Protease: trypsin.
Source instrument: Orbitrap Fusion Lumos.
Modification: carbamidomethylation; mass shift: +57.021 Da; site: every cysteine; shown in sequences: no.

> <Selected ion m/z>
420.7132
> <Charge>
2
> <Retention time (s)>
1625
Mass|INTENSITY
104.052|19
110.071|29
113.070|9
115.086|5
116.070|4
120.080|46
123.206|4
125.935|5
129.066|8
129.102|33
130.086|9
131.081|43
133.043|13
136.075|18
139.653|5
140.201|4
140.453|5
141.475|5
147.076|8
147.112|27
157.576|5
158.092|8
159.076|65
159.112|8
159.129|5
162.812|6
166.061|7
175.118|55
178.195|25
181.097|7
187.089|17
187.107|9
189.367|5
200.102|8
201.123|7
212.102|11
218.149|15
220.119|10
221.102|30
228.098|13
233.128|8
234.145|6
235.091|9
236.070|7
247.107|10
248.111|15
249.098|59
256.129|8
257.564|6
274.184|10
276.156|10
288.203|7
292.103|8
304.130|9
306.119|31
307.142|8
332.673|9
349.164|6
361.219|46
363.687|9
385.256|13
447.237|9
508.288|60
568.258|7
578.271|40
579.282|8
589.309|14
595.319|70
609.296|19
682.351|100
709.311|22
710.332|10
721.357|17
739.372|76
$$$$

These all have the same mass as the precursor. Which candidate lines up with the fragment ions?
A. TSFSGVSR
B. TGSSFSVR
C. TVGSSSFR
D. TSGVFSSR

Pick B, TGSSFSVR. Matched b and y ions: 4 for A, 8 for B, 3 for C and 4 for D.

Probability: 0.99
Fragment assignments: 682.35 y6, 739.37 y7, 595.32 y5, 159.08 b2, 508.29 y4, 175.12 y1, 361.22 y3, 120.08 Imm-F, 131.08 a2, 721.36 y7-H2O, 228.10 b3-H2O, 274.18 y2, 187.11 int(SV), 332.67 y6-H2O^2, 159.11 int(SV-CO), 158.09 y1-NH3